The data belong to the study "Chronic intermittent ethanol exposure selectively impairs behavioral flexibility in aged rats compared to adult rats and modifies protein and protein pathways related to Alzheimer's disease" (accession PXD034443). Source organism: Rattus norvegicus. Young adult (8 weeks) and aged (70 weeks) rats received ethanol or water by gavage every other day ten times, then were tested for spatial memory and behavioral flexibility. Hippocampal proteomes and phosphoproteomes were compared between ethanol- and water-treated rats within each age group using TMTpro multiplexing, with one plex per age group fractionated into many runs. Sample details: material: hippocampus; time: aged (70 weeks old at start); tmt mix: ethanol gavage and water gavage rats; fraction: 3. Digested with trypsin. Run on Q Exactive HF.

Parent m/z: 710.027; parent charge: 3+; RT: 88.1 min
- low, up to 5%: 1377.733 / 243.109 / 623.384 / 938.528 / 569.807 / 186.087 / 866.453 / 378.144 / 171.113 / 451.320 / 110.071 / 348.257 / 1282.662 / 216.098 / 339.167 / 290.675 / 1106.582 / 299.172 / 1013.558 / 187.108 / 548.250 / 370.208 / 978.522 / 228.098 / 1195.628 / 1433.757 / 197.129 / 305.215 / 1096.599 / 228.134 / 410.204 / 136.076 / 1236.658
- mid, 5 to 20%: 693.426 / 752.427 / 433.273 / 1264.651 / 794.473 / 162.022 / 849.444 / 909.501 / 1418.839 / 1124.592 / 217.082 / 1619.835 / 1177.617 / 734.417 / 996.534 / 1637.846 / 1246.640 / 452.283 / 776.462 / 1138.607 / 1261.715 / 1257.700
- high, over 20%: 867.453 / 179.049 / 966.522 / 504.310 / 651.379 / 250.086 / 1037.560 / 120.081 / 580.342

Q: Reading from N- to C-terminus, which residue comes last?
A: Cysteine, i.e. C.

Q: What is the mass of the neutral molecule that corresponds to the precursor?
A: It comes to 2127.059 Da, via (m/z − 1.00728) × 3.

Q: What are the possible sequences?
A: [TMTpro]-QAFTDVATGSLGQGLGAAC[Carbamidomethyl] - firm

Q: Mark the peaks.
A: 120.081 imm(F); 171.113 VA internal; 179.049 y1; 186.087 GQ internal; 217.082 TD internal; 228.134 GLG internal; 243.109 GQG internal; 250.086 y2; 299.172 LGQ internal; 305.215 whole tag; 378.144 y4; 433.273 b1; 504.310 b2; 548.250 y6; 623.384 a3; 651.379 b3; 734.417 b4-H2O; 752.427 b4; 849.444 b5-H2O; 867.453 b5; 938.528 a6; 966.522 b6; 1037.560 b7; 1138.607 b8; 1177.617 b9-H2O; 1195.628 b9; 1264.651 b10-H2O; 1282.662 b10; 1377.733 b11-H2O; 1619.835 b14-H2O; 1637.846 b14

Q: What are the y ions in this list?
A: y1, y2, y4 and y6.

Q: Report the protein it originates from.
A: Transketolase (Tkt, P50137), residues 115 to 133.